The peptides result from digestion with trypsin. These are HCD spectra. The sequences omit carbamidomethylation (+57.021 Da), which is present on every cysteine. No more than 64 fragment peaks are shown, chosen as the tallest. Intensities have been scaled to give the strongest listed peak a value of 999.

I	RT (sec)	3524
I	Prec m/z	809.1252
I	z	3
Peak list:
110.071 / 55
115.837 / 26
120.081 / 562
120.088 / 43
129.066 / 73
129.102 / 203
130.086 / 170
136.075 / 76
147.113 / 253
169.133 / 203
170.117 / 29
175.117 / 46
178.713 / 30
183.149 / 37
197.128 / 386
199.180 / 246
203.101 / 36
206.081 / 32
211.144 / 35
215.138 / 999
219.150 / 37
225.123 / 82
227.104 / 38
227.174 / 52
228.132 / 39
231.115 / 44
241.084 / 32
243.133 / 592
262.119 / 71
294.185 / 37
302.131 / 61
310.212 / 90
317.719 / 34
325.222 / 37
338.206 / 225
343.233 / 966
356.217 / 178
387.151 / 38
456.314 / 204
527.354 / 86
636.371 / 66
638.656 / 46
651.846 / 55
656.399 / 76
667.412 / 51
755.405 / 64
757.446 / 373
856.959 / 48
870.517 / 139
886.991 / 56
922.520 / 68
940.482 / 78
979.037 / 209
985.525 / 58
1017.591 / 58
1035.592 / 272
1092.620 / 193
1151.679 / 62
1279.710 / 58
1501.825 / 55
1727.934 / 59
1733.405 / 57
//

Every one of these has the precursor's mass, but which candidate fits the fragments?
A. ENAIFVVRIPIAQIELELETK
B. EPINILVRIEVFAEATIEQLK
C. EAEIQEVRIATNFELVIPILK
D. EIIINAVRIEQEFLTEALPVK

Which one? D, EIIINAVRIEQEFLTEALPVK. Totals of matched b and y ions: 1 for A, 2 for B, 1 for C and 14 for D.

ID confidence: 99%
Explained peaks: y1 = 147.113, y3 = 343.233, y4 = 456.314, y5 = 527.354, y6 = 656.399, y7 = 757.446, y8 = 870.517, y9 = 1017.591, y17^2+ = 979.037, y18^2+ = 1035.592, b2 = 243.133, b3 = 356.217, b10 = 1151.679, b17^2+ = 985.525, y1-H2O = 129.102, y1-NH3 = 130.086, y3-H2O = 325.222, b2-H2O = 225.123, b3-H2O = 338.206, b6-H2O = 636.371, a2 = 215.138, int PV-CO = 169.133, int LP-CO = 183.149, int PV = 197.128, int II-CO = 199.180, int LP = 211.144, int II = 227.174, int IN = 228.132, int TEA = 302.131, int LPV = 310.212, int EQE = 387.151, F immonium = 120.081